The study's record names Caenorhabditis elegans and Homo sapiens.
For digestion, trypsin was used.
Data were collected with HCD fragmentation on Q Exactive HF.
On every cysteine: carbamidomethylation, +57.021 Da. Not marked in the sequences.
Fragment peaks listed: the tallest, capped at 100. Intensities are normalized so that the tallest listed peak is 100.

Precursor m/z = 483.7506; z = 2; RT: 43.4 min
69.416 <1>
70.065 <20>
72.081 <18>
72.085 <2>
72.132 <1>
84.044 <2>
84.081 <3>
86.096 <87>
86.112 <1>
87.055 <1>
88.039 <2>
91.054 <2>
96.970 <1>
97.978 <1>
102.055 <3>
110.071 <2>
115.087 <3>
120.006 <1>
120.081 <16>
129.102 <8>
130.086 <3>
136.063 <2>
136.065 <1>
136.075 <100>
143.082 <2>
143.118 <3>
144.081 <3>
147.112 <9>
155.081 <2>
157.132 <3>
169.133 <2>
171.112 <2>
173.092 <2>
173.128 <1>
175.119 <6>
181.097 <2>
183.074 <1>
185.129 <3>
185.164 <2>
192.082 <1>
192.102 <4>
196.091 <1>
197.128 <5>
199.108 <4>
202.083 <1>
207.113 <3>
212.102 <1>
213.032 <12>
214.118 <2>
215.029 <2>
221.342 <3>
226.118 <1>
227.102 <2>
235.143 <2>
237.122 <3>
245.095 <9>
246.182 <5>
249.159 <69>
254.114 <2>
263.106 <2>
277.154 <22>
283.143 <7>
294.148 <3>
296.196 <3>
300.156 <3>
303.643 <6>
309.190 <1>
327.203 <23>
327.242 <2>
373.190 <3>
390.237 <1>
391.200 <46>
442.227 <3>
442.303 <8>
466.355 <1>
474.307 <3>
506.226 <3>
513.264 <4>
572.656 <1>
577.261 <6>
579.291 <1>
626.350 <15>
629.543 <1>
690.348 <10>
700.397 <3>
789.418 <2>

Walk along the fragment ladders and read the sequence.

A neutral mass of 965.487 Da follows from the precursor at m/z 483.7506 with charge 2+.

The y ladder begins at 19.018 (water plus a proton) and is read from the C-terminus:
y1 147.112: +128.094 = K
y2 294.148: +147.036 = M(+15.99)
y3 391.200: +97.052 = P
y4 506.226: +115.026 = D
y5 577.261: +71.035 = A
y6 690.348: +113.087 = L/I
Delta (MH+ - last y): 276.15 = perhaps L/I + Y (order unknown)

For the b series, read from the N-terminus and start from a proton (1.007):
b2 277.154: +276.147 = perhaps L/I + Y (order unknown)
b3 390.237: +113.083 = L/I

So far the sequence reads [gap 276.147]LADPM[+15.9949]K, with masses in place of the unread parts. L = Leu or Ile.

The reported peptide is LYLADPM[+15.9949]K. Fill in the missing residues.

276.147: LY, 276.147 by calculation
Whole peptide: calculated 965.489 Da, measured 965.487.

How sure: almost certain
Explained peaks:
70.065,immonium P
84.081,immonium K-NH3
86.096,immonium L/I
88.039,immonium D
129.102,y1-H2O
130.086,y1-NH3
136.075,immonium Y
147.112,y1
157.132,internal LA-CO
185.129,internal LA
245.095,internal PM[+15.9949]
249.159,a2
277.154,b2
294.148,y2
300.156,internal LAD
327.203,y3-CH4SO
373.190,y3-H2O
390.237,b3
391.200,y3
442.227,y4-CH4SO
506.226,y4
513.264,y5-CH4SO
577.261,y5
626.350,y6-CH4SO
690.348,y6
789.418,y7-CH4SO